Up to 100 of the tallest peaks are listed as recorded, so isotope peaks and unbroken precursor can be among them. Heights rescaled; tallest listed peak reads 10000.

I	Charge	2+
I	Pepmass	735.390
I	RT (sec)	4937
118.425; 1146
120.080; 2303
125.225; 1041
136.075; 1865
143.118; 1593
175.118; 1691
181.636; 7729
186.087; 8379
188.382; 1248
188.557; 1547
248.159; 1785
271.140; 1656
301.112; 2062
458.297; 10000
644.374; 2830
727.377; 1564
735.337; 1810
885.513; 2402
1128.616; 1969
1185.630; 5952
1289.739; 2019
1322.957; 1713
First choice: ANVGNEIQWPLTK
Conf.: firm, 99%
Other possibilities: none in contention
PTMs: none
Chemical formula: C66H104N18O20
Calculated monoisotopic mass: 1468.7674 Da
Share of listed intensity explained: 58%
Bond coverage: 7 of 12
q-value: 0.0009
Precursor neutral mass: 1468.765 Da
Residues whose order the peaks leave open: A1-N2, N5-E6, I7-Q8, P10-L11, T12-K13
Matched peaks: 186.087 = b2 | 248.159 = y2 | 271.140 = int(NVG) | 301.112 = int(GNE) | 458.297 = y4 | 644.374 = y5 | 885.513 = y7 | 1128.616 = y9 | 1185.630 = y10

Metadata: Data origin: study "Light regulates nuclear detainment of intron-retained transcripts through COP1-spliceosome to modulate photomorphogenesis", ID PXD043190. Taxonomy: Arabidopsis thaliana. Experimental condition: genotype: DCS2 overexpression (YFP tag); treatment: immunoprecipitation bait DCS2 (YFP tag). Proteolysis was carried out with trypsin. Spectra were acquired by HCD fragmentation; the instrument was Orbitrap Fusion.